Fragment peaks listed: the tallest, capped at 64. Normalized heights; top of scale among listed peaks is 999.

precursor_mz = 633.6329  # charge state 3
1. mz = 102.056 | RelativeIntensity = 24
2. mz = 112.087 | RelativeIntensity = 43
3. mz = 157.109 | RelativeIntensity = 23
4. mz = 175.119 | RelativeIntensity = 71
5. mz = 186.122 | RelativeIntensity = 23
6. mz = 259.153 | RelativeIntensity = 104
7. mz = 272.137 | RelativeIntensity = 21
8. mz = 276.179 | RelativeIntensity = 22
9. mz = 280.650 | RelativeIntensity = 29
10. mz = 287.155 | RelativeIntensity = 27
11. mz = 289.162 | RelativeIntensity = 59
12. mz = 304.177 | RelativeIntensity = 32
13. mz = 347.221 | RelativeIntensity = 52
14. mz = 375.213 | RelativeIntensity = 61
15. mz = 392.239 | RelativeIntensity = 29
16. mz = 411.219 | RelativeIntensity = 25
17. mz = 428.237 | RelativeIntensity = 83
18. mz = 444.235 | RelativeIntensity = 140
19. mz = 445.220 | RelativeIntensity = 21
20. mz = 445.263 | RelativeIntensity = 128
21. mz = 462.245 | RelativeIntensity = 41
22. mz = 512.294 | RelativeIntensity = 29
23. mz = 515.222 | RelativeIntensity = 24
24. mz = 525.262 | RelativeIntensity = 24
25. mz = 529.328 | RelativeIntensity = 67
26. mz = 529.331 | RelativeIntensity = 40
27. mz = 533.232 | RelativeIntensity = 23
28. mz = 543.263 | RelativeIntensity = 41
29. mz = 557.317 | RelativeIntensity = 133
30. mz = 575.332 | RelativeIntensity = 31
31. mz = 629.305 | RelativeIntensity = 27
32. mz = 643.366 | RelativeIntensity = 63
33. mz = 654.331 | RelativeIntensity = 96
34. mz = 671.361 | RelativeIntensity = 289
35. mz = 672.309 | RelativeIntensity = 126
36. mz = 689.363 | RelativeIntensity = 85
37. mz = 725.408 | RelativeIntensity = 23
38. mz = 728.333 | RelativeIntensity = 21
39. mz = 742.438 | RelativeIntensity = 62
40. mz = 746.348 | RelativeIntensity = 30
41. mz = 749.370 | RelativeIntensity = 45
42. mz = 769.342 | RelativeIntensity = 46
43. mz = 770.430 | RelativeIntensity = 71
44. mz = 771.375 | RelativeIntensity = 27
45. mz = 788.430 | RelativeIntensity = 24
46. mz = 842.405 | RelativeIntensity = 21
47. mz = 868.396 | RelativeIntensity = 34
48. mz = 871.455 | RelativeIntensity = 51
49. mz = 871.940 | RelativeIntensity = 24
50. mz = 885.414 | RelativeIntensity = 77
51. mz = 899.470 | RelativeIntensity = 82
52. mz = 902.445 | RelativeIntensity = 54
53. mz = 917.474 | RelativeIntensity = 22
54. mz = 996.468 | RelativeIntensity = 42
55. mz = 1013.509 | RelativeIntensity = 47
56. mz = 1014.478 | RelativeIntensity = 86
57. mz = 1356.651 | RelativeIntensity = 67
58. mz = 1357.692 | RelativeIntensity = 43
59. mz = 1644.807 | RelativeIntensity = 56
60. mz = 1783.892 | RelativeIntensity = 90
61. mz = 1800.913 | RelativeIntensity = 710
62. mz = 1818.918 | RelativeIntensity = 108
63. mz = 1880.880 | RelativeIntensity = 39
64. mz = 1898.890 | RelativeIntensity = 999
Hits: {"RFAS[Phospho]INVENVEDNRR": 0.98}
PTMs: phosphorylation on S4; Molecular formula: C75H124N27O29P; Calculated monoisotopic mass: 1897.8796 Da; Share of listed intensity explained: 60%; Bonds covered: 9 of 14; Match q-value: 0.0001
Labelled peaks:
* 175.119 = y1
* 445.263 = y3
* 280.650 = y4^2+
* 902.445 = y7
* 1357.692 = y11
* 304.177 = b2
* 375.213 = b3
* 769.342 = b6
* 868.396 = b7
* 157.109 = y1-18
* 428.237 = y3-17
* 543.263 = y4-17
* 272.137 = y4-17^2+
* 672.309 = y5-17
* 771.375 = y6-17
* 885.414 = y7-17
* 1014.478 = y8-17
* 749.370 = y13-98^2+
* 1644.807 = y14-98
* 287.155 = b2-17
* 444.235 = b4-98
* 557.317 = b5-98
* 671.361 = b6-98
* 770.430 = b7-98
* 899.470 = b8-98
* 1013.509 = b9-98
* 1356.651 = b12-98
* 276.179 = a2
* 347.221 = a3
* 1898.890 = precursor
* 515.222 = internal-EDNR
* 102.056 = E immonium
* 112.087 = R-17 immonium

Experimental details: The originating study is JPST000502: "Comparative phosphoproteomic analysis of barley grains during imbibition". Recorded for this sample: organism: Hordeum vulgare; strain: Golden Promise; material: embryo; extract: phosphopeptide enrichment (HAMMOC, titania). Proteins were subjected to digestion with trypsin. Recorded on TripleTOF 5600.